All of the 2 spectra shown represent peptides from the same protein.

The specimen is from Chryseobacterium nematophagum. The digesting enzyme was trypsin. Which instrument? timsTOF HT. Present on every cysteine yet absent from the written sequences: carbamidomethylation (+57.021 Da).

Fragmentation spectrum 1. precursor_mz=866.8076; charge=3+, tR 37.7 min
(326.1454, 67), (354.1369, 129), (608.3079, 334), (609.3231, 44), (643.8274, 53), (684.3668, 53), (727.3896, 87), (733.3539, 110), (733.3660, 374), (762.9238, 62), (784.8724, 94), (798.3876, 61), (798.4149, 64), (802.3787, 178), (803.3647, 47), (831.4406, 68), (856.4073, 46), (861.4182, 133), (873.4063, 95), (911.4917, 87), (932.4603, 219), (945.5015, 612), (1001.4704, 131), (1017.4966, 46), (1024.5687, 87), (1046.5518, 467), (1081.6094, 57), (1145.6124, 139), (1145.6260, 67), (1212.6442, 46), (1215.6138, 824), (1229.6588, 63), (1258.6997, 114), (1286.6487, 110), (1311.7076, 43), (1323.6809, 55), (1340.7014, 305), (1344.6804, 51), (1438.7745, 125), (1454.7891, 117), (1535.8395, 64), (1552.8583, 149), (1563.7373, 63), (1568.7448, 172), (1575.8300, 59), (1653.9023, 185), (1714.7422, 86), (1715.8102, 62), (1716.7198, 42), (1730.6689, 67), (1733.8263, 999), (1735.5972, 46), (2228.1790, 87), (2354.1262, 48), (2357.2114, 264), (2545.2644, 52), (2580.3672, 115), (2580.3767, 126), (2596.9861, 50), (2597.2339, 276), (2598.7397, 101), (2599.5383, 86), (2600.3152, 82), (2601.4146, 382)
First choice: LKENAQNIIGMQLVTPQTSAEGKK
Certainty: 0.99
Ion assignments:
(326.1454, 67) (?), (354.1369, 129) (?), (608.3079, 334) (?), (609.3231, 44) (?), (643.8274, 53) (?), (684.3668, 53) (b6), (727.3896, 87) (b13^2), (733.3539, 110) (?), (733.3660, 374) (?), (762.9238, 62) (?), (784.8724, 94) (?), (798.3876, 61) (?), (798.4149, 64) (b7), (802.3787, 178) (?), (803.3647, 47) (?), (831.4406, 68) (?), (856.4073, 46) (?), (861.4182, 133) (?), (873.4063, 95) (?), (911.4917, 87) (b8), (932.4603, 219) (?), (945.5015, 612) (y9), (1001.4704, 131) (?), (1017.4966, 46) (?), (1024.5687, 87) (b9), (1046.5518, 467) (y10), (1081.6094, 57) (b10), (1145.6124, 139) (y11), (1145.6260, 67) (?), (1212.6442, 46) (b11), (1215.6138, 824) (?), (1229.6588, 63) (?), (1258.6997, 114) (y12), (1286.6487, 110) (?), (1311.7076, 43) (?), (1323.6809, 55) (b12-17), (1340.7014, 305) (b12), (1344.6804, 51) (?), (1438.7745, 125) (?), (1454.7891, 117) (?), (1535.8395, 64) (b14-17), (1552.8583, 149) (b14), (1563.7373, 63) (?), (1568.7448, 172) (?), (1575.8300, 59) (?), (1653.9023, 185) (b15), (1714.7422, 86) (?), (1715.8102, 62) (?), (1716.7198, 42) (?), (1730.6689, 67) (?), (1733.8263, 999) (?), (1735.5972, 46) (?), (2228.1790, 87) (y21), (2354.1262, 48) (?), (2357.2114, 264) (y22), (2545.2644, 52) (?), (2580.3672, 115) (?), (2580.3767, 126) (?), (2596.9861, 50) (?), (2597.2339, 276) (?), (2598.7397, 101) (?), (2599.5383, 86) (?), (2600.3152, 82) (?), (2601.4146, 382) (?)

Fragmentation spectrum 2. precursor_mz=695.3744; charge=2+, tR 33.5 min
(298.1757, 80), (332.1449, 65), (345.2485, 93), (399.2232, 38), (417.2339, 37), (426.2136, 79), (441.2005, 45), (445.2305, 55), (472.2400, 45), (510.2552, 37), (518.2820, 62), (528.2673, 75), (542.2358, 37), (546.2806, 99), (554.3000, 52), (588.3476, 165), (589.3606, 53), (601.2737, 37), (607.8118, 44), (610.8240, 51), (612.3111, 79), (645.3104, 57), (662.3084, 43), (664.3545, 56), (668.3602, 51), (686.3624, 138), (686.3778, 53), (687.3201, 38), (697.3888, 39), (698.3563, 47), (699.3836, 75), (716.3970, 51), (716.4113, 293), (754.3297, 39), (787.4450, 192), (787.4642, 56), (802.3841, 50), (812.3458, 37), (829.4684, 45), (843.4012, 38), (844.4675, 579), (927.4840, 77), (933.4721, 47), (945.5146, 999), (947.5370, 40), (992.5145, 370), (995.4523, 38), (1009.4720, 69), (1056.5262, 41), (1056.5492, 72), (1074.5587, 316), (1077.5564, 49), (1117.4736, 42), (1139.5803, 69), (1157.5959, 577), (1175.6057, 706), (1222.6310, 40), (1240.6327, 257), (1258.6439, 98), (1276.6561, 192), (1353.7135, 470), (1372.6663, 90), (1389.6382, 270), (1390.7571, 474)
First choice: LTTETGAQGWVVK
Certainty: 0.99
Ion assignments:
(298.1757, 80) (b3-18), (332.1449, 65) (TTE internal), (345.2485, 93) (y3), (399.2232, 38) (?), (417.2339, 37) (a4), (426.2136, 79) (?), (441.2005, 45) (?), (445.2305, 55) (b4), (472.2400, 45) (?), (510.2552, 37) (?), (518.2820, 62) (a5), (528.2673, 75) (b5-18), (542.2358, 37) (?), (546.2806, 99) (b5), (554.3000, 52) (?), (588.3476, 165) (y5), (589.3606, 53) (?), (601.2737, 37) (?), (607.8118, 44) (?), (610.8240, 51) (?), (612.3111, 79) (?), (645.3104, 57) (?), (662.3084, 43) (?), (664.3545, 56) (?), (668.3602, 51) (?), (686.3624, 138) (prec-18^2), (686.3778, 53) (?), (687.3201, 38) (?), (697.3888, 39) (?), (698.3563, 47) (?), (699.3836, 75) (y6-17), (716.3970, 51) (?), (716.4113, 293) (y6), (754.3297, 39) (?), (787.4450, 192) (y7), (787.4642, 56) (?), (802.3841, 50) (b8), (812.3458, 37) (?), (829.4684, 45) (?), (843.4012, 38) (?), (844.4675, 579) (y8), (927.4840, 77) (?), (933.4721, 47) (?), (945.5146, 999) (y9), (947.5370, 40) (?), (992.5145, 370) (?), (995.4523, 38) (?), (1009.4720, 69) (?), (1056.5262, 41) (?), (1056.5492, 72) (y10-18), (1074.5587, 316) (y10), (1077.5564, 49) (?), (1117.4736, 42) (?), (1139.5803, 69) (?), (1157.5959, 577) (y11-18), (1175.6057, 706) (y11), (1222.6310, 40) (?), (1240.6327, 257) (?), (1258.6439, 98) (y12-18), (1276.6561, 192) (y12), (1353.7135, 470) (?), (1372.6663, 90) (?), (1389.6382, 270) (?), (1390.7571, 474) (?)

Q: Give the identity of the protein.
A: Succinate--CoA ligase [ADP-forming] subunit beta (sucC, A0A3M7L5H1).

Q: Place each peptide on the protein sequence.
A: LTTETGAQGWVVK (38-50), LKENAQNIIGMQLVTPQTSAEGKK (73-96).

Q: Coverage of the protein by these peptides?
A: 37 out of 396 residues (9%).